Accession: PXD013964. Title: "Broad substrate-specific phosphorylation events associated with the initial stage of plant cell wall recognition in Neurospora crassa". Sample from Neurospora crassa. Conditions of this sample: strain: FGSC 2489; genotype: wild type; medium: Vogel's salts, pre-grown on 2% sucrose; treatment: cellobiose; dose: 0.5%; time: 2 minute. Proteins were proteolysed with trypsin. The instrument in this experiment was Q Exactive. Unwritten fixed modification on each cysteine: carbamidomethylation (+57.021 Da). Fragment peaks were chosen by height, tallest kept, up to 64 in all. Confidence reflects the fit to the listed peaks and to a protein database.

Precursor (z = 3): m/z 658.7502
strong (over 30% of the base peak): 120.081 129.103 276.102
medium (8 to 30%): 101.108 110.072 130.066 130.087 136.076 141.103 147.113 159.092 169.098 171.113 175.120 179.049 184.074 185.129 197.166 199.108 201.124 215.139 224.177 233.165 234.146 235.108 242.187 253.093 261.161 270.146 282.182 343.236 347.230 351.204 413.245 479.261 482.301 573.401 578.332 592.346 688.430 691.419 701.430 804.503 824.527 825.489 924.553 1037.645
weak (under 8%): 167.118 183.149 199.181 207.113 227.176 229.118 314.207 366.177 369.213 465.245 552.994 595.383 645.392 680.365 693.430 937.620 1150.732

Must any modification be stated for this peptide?
Nope.

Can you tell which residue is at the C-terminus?
Lysine (K).

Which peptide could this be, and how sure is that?
KLTPALSLLLVHDLLLSK 99%

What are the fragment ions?
* 101.108 = a1
* 110.072 = imm. H
* 129.103 = y1-H2O
* 130.087 = y1-NH3
* 147.113 = y1
* 224.177 = b2-H2O
* 234.146 = y2
* 242.187 = b2
* 270.146 = int. TPA
* 282.182 = int. PAL
* 314.207 = int. LSL
* 343.236 = b3
* 347.230 = y3
* 366.177 = int. HDL
* 369.213 = int. PALS
* 413.245 = y7++
* 465.245 = int. LVHD
* 479.261 = int. HDLL
* 482.301 = int. PALSL
* 573.401 = y5
* 595.383 = int. PALSLL
* 688.430 = y6
* 693.430 = b7-H2O
* 701.430 = b13++
* 824.527 = b8
* 825.489 = y7
* 924.553 = y8
* 937.620 = b9
* 1037.645 = y9
* 1150.732 = y10

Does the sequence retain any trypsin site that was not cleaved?
1 skipped, after K1.

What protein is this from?
NOL1/NOP2/Sun domain family protein (NCU00308, Q7RZQ6), residues 70 to 87.